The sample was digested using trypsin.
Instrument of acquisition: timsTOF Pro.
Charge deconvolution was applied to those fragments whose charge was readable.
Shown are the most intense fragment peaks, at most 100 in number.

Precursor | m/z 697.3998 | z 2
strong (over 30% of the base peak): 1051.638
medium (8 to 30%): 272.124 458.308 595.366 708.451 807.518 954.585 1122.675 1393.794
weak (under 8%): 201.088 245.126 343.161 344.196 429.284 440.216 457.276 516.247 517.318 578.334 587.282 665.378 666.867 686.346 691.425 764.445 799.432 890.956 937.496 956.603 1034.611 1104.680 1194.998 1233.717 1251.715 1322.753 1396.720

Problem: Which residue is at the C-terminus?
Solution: Arginine, R.

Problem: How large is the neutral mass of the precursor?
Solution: Result 1392.785 Da; calc: (m/z − 1.00728) × 2.

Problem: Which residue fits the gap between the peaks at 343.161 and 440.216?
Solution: The spacing comes out at 97.055. That corresponds to proline (P), residue mass 97.053.

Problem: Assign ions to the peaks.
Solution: 458.31 = y4; 595.37 = y5; 708.45 = y6; 807.52 = y7; 954.59 = y8; 1051.64 = y9; 1122.68 = y10; 1251.72 = y11; 1322.75 = y12; 272.12 = b3; 343.16 = b4; 440.22 = b5; 587.28 = b6; 686.35 = b7; 799.43 = b8; 578.33 = y5-NH3; 691.43 = y6-NH3; 1034.61 = y9-NH3; 1233.72 = y11-H2O; 1393.79 = precursor; 201.09 = internal AE; 245.13 = internal PF; 344.20 = internal PFV; 457.28 = internal PFVI; 665.38 = internal PFVIHA

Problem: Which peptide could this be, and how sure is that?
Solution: AAEAPFVIHAVIR (99%)

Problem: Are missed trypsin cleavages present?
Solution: The peptide contains none.

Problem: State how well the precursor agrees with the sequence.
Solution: Expected m/z 697.4012; deviation -2.0 ppm.

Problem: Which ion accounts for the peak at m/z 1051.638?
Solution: m/z 1051.638: y9, the last 9 residues (PFVIHAVIR), charge 1+.

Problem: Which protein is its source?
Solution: Transmembrane protein 231 (Tmem231, Q3U284), residues 238 to 250.